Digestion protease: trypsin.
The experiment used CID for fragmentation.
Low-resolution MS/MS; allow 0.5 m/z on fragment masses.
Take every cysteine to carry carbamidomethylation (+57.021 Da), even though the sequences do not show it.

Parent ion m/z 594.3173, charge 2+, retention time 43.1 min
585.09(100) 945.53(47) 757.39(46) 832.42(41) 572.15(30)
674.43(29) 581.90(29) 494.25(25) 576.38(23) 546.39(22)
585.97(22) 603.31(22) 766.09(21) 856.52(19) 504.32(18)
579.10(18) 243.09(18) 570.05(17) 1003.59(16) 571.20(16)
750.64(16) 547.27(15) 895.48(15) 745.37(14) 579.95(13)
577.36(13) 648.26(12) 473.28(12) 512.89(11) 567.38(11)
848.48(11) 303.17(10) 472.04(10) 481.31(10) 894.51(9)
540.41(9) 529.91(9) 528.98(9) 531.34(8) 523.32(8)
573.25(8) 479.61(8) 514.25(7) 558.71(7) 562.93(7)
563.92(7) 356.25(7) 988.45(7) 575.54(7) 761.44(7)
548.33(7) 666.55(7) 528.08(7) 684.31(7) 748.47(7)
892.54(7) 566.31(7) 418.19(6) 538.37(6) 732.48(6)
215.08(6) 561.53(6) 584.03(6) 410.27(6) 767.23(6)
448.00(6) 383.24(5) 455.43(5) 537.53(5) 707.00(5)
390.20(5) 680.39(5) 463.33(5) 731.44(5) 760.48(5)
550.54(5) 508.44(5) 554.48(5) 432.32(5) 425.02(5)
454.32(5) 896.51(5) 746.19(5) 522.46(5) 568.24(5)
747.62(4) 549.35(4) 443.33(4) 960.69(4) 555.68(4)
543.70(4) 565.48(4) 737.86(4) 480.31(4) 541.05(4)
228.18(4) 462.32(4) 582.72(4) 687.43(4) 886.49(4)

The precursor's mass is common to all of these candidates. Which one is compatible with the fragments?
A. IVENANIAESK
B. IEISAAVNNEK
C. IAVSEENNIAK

B, which is IEISAAVNNEK.

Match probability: 99%
Fragment annotation: 215.08 -> a2; 243.09 -> b2; 356.25 -> b3; 390.20 -> y3; 443.33 -> b4; 473.28 -> y9²⁺; 504.32 -> y4; 514.25 -> b5; 567.38 -> b6-H2O; 568.24 -> b6-H2O iso1; 585.09 -> precursor-H2O²⁺; 603.31 -> y5; 674.43 -> y6; 684.31 -> b7; 745.37 -> y7; 746.19 -> y7 iso1; 832.42 -> y8; 894.51 -> b9-H2O; 895.48 -> b9-NH3; 896.51 -> b9-NH3 iso1; 945.53 -> y9